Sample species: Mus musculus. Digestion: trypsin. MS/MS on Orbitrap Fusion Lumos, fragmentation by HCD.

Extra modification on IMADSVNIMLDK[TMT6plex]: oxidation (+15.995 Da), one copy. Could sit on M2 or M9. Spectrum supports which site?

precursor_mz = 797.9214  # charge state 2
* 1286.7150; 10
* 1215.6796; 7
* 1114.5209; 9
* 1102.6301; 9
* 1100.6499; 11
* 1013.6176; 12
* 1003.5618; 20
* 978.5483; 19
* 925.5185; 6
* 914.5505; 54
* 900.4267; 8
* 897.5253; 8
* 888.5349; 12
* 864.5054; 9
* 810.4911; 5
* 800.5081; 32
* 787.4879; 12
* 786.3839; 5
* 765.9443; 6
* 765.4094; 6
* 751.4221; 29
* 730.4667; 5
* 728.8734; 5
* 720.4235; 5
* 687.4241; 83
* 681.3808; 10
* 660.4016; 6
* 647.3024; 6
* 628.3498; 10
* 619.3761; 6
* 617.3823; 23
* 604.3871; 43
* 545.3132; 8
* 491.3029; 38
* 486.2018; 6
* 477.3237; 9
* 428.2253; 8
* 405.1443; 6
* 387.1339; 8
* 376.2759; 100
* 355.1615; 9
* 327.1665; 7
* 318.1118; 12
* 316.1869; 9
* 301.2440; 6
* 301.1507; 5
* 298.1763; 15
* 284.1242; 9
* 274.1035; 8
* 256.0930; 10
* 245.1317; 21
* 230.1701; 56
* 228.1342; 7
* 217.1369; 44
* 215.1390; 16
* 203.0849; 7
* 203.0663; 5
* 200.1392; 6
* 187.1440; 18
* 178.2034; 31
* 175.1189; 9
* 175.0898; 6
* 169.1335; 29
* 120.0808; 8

The peptide is IMADSVNIM[Oxidation]LDK[TMT6plex], with the modification on M9. Fits M9, not M2: b_2 at 245.1317, y_4 at 751.4221 and y_6 at 978.5483.

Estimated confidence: 0.99
Annotation:
a_2 217.1369
whole tag 230.1701
b_2 245.1317
internal-ADS-H2O 256.0930
internal-ADS 274.1035
internal-SVN 301.1507
internal-MAD 318.1118
y_1 376.2759
internal-MADS 405.1443
y_2 491.3029
y_3 604.3871
y_4-CH4SO 687.4241
y_4 751.4221
y_5-CH4SO 800.5081
y_5 864.5054
y_6-CH4SO 914.5505
y_6 978.5483
y_7-CH4SO 1013.6176
y_8-CH4SO 1100.6499
y_9-CH4SO 1215.6796
y_10-CH4SO 1286.7150